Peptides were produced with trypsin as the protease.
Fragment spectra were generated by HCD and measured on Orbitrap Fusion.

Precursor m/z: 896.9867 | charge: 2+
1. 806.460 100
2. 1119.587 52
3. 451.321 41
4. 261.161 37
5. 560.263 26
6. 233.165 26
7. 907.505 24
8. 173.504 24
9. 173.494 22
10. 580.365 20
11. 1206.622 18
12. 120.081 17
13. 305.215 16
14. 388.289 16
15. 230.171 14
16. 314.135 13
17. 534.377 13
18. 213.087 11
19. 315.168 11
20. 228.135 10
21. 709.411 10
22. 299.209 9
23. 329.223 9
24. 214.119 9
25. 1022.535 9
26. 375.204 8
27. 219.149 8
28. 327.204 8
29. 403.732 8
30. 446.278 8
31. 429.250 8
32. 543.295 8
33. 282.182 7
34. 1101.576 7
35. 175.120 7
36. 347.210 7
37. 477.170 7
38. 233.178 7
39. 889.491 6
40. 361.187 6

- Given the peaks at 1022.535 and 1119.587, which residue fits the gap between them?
  It works out to 97.052, which fits proline (P) (residue mass 97.053).

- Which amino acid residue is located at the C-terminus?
  Lysine, K.

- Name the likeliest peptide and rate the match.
  IFVGGLSPDTPEEK[TMTpro]
Estimated probability: 99%

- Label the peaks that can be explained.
  806.460 [y4+]; 1119.587 [y7+]; 451.321 [y1+]; 261.161 [b2+]; 233.165 [a2+]; 907.505 [y5+]; 580.365 [y2+]; 1206.622 [y8+]; 120.081 [F immonium]; 305.215 [whole tag]; 314.135 [internal-PDT]; 213.087 [internal-PD]; 315.168 [internal-GGLS]; 228.135 [internal-GGL]; 709.411 [y3+]; 214.119 [internal-VGG]; 1022.535 [y6+]; 327.204 [internal-VGGL]; 1101.576 [y7-H2O+]; 889.491 [y5-H2O+]; 361.187 [internal-FVGG]

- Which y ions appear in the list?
  y1, y2, y3, y4, y5, y6, y7 and y8.

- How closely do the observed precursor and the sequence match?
  The calculated m/z comes out at 896.9862, for an error of +0.5 ppm.